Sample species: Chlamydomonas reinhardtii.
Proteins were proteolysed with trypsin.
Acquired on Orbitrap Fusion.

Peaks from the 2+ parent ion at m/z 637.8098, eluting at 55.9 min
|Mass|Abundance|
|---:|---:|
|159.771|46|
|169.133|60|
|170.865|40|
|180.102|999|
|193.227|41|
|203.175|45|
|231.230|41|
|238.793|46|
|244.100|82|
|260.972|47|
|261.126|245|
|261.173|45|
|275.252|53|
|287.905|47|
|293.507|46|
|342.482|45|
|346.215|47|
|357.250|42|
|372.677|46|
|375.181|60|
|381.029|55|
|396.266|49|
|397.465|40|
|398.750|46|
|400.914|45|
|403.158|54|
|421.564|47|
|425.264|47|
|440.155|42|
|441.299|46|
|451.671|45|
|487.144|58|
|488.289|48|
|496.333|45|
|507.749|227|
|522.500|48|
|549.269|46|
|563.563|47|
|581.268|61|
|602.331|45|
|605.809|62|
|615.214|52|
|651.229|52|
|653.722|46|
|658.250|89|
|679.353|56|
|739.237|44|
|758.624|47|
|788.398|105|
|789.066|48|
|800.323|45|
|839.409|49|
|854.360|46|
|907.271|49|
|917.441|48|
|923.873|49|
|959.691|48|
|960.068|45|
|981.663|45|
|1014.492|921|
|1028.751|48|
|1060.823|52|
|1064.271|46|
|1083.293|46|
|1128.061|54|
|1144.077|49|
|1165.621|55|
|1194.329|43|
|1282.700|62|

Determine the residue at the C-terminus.
Lysine, written K.

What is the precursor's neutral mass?
M = (m/z − 1.00728) × 2 = 1273.605 Da.

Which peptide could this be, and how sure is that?
LM(+15.99)PEGENMPLK, near certain, 99%

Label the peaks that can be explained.
b2 261.126 | y3 357.250 | y4 488.289 | y9^2 507.749 | y10-64^2 549.269 | y10^2 581.268 | y5 602.331 | prec-64^2 605.809 | int. PEGENM 658.250 | y7 788.398 | y8 917.441 | y9 1014.492